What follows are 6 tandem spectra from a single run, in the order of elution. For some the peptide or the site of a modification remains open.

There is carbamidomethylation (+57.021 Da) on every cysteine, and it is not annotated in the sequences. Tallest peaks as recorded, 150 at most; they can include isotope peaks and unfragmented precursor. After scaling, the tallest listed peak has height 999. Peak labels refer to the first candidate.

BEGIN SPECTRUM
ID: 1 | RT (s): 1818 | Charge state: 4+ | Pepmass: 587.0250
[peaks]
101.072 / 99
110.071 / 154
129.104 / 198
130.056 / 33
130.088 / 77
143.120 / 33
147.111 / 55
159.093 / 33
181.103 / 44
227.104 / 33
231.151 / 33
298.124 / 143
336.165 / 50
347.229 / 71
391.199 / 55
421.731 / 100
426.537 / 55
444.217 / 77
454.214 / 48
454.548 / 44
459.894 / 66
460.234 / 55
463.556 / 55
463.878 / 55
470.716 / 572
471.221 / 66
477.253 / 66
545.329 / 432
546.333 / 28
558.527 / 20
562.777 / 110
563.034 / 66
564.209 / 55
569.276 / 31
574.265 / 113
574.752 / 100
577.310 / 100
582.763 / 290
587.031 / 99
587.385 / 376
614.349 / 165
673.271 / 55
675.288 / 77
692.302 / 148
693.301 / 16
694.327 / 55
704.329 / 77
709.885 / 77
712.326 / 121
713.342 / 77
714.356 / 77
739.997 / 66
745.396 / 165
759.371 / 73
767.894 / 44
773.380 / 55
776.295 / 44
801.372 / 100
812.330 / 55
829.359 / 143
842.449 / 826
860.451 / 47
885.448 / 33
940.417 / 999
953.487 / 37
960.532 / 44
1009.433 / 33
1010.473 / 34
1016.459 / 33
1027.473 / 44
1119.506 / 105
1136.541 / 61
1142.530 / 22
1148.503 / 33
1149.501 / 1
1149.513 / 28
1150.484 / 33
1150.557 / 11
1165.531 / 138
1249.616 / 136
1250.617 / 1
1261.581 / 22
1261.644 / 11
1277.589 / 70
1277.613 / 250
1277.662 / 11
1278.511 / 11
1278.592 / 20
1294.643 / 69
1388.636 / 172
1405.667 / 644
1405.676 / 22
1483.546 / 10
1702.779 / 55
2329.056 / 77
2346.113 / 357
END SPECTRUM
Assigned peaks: -
Rank 1: unknown

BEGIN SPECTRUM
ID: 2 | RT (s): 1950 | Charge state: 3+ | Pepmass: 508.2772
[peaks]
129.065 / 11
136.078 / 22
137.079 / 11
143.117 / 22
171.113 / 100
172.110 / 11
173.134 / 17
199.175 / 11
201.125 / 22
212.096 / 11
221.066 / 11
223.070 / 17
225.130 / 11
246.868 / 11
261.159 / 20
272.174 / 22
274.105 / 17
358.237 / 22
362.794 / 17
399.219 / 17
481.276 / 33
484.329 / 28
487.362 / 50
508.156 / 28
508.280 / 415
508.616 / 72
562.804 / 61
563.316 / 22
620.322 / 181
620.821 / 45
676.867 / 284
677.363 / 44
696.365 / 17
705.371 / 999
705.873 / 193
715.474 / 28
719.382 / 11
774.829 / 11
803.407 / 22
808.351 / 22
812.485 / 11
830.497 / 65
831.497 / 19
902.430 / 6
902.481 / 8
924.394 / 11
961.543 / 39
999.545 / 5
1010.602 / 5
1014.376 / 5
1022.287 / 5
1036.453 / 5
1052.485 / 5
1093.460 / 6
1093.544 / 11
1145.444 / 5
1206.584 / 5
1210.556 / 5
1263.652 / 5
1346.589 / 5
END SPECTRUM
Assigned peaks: -
Rank 1: unidentified

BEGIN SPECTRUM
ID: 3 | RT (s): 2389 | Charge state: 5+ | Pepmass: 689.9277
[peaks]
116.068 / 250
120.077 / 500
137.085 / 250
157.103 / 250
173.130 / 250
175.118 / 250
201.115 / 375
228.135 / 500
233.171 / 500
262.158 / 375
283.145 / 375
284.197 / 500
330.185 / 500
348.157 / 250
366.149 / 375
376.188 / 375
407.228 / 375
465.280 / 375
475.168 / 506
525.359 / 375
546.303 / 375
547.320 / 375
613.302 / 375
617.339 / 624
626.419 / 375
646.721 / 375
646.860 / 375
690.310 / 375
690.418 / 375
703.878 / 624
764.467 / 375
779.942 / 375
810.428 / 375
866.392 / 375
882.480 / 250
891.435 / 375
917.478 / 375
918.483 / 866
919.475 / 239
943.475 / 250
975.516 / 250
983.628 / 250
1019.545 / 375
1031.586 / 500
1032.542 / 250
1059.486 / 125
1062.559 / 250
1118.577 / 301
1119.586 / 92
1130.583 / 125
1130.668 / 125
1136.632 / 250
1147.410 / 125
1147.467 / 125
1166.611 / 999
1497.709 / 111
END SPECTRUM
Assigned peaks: -
Rank 1: no confident match

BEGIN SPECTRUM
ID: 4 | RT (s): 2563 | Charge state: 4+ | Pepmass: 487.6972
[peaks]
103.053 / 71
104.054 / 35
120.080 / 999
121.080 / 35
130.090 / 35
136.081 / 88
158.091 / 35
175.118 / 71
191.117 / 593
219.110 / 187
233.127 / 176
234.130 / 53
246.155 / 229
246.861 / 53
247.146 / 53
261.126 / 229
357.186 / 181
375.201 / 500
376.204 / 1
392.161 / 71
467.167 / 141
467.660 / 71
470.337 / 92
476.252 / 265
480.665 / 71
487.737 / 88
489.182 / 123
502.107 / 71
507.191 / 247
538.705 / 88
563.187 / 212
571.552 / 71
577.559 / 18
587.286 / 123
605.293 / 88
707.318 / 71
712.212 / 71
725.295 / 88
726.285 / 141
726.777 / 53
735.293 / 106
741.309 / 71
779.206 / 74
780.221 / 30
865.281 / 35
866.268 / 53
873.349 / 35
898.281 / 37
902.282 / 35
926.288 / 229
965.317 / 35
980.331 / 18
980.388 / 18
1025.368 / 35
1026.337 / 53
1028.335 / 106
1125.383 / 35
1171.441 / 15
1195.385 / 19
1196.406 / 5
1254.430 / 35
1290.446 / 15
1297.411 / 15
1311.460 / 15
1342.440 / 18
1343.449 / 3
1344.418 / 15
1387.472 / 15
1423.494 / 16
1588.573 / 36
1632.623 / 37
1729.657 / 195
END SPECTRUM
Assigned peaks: -
Rank 1: not identified

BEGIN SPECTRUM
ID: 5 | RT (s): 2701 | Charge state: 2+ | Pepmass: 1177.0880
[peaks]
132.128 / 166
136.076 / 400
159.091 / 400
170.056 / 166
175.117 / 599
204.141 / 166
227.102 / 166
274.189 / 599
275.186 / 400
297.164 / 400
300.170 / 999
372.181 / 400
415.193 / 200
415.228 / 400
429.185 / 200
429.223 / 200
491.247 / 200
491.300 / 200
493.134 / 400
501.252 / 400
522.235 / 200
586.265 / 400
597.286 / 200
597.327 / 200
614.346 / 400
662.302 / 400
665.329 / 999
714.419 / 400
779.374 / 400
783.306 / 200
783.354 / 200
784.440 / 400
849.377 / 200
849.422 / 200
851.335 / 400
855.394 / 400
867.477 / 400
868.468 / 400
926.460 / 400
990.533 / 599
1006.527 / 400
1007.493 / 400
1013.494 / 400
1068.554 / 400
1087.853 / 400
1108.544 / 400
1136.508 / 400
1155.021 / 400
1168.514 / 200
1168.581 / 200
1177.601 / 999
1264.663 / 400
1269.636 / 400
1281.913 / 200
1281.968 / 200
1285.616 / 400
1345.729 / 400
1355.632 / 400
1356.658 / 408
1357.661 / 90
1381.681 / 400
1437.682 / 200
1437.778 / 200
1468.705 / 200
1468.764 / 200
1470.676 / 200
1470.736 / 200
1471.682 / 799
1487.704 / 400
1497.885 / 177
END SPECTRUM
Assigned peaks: y1 +R = 175.117; y2 +V = 274.189; y5 +FED = 665.329; y11 = 1355.632; y12 +D = 1470.676; b2 +LW = 300.170; b7 = 784.440; y3-NH3 = 372.181; b10-NH3 = 1068.554; p-NH3++ = 1168.581; immonium Y = 136.076; immonium W = 159.091
Rank 1: LWINSLGVDSYVNNLFEDVR (45%)

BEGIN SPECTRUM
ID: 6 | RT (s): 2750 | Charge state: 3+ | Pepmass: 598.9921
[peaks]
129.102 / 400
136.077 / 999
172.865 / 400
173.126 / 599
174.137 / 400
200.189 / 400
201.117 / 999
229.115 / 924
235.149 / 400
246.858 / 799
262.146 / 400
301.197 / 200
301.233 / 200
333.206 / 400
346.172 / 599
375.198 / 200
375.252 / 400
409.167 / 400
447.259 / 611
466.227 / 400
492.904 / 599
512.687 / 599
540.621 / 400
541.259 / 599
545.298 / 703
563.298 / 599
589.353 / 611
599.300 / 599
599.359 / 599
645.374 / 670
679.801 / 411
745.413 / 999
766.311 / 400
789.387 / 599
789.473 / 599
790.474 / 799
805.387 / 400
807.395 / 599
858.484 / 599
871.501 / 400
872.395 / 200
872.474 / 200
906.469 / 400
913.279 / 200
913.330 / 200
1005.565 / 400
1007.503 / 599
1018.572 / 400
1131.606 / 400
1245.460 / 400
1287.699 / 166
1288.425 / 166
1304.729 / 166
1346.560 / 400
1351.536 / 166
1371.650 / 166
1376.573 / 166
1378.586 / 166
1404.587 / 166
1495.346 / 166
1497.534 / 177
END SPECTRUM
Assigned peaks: y6 = 807.395; y7 +V = 906.469; y8 +T = 1007.503; y11 +LAL = 1304.729; b2 +LD = 229.115; y6-H2O = 789.387; y11-NH3 = 1287.699; b8-H2O = 871.501; immonium Y = 136.077
Rank 1: LDYVLALTVENFLER (80%)

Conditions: Material from Actinidia chinensis was analysed. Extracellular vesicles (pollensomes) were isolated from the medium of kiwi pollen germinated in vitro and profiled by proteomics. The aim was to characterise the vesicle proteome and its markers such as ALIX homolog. Sample details: material: extracellular vesicles from pollen; treatment: germinated pollen; medium: germination medium (10% sucrose, boric acid, calcium nitrate). The digesting enzyme was trypsin. The instrument was TripleTOF 6600.